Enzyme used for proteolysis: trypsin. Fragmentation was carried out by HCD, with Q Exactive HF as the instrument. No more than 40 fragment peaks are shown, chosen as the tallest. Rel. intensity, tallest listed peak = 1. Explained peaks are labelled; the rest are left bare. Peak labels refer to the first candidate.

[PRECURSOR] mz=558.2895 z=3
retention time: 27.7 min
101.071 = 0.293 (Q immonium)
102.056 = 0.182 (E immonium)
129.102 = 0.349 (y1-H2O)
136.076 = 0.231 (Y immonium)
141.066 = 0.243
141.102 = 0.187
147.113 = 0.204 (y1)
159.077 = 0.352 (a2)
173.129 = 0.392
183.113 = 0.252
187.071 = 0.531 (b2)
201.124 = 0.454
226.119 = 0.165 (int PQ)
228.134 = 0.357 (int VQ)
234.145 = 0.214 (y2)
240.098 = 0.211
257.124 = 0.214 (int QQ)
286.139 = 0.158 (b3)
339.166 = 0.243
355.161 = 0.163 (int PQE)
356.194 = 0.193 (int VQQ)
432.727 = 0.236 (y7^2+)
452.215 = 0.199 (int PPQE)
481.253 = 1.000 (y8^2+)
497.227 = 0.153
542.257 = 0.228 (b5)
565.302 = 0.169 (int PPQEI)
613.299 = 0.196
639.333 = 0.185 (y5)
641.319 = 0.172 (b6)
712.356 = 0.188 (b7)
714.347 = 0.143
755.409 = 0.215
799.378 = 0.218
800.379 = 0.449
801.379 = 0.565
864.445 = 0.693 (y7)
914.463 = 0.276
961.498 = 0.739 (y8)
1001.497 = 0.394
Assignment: GEVQQVAPPQEIYSK [near certain]
Molecular formula: C74H117N19O25
Monoisotopic mass: 1671.8468 Da
Precursor error: -0.1 ppm
Backbone bonds with an ion: 9 of 14
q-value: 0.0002
Order not fixed by the main ion series: G1-E2, P9-Q10, E11-Y13